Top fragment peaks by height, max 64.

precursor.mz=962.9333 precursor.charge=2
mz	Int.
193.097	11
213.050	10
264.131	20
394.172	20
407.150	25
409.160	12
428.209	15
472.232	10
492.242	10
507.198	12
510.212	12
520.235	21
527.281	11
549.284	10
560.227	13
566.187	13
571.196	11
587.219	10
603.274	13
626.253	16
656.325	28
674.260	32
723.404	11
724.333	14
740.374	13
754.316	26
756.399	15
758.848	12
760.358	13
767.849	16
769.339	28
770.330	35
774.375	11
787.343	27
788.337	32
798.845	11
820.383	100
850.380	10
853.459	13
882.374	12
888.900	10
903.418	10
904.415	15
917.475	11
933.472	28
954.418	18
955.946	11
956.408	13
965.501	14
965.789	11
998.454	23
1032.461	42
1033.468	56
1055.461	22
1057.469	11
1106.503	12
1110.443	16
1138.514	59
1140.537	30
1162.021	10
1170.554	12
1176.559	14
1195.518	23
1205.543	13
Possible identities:
1) NIDDESLPSSIQTMSC[+57.0215]K, 90%
Modifications: carbamidomethylation on C16; Molecular formula: C77H129N21O32S2; Calculated monoisotopic mass: 1923.8554 Da; Backbone bonds with an ion: 6 of 16; Source protein: Transformation/transcription domain-associated protein (TRRAP, Q9Y4A5); Residues: 405-421
Annotated peaks:
- y3, 394.17
- y4-H2O, 507.20
- b5, 587.22
- y5, 626.25
- b6, 674.26
- y6, 754.32
- b7-H2O, 769.34
- b7, 787.34
- y7-NH3, 850.38
- parent-NH3^2, 954.42
- y10, 1138.51
Probable second peptide in the scan: GYNDDYYEESYFTTR (2+, m/z 961.89): y6 774.38, y7 903.42, y8 1032.46, y9 1195.52

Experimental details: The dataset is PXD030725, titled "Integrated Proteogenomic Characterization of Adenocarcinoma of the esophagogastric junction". The specimen is from Homo sapiens. Recorded for this sample: material: esophagogastric junction tissue. Digestion was done with trypsin. Instrument: autoflex.